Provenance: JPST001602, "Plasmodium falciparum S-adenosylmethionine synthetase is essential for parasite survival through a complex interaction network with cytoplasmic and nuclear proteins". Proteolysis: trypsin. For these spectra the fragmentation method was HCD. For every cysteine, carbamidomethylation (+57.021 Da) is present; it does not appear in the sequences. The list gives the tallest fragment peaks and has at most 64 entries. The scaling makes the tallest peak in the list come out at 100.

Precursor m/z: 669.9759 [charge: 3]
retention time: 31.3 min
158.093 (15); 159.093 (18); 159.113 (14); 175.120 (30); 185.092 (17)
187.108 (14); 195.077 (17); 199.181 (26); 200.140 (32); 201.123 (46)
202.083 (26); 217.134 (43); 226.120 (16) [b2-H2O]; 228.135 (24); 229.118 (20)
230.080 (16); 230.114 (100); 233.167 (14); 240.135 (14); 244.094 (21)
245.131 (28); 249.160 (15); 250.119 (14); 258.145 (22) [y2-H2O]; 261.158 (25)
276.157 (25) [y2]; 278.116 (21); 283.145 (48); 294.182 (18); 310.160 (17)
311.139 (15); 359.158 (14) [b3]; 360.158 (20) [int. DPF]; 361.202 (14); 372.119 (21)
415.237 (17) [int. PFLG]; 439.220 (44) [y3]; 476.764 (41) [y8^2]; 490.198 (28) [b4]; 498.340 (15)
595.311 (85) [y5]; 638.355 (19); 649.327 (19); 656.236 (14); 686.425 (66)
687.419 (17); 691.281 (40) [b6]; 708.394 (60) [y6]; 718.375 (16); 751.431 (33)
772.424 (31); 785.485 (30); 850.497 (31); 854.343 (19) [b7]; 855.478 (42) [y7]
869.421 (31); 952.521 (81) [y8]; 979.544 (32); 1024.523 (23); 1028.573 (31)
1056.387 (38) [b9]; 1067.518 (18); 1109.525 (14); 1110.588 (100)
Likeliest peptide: DKDMSNYSDPFLGVYEK (99%)
PTMs: none
Elemental formula: C89H130N20O31S
Theoretical neutral mass: 2006.8932 Da
Error: +6.3 ppm
Explained intensity: 32%
Bond coverage: 10 of 16
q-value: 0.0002
Residues the ladder does not order: D1-D3, S5-N6, S8-D9, G13-V14, E16-K17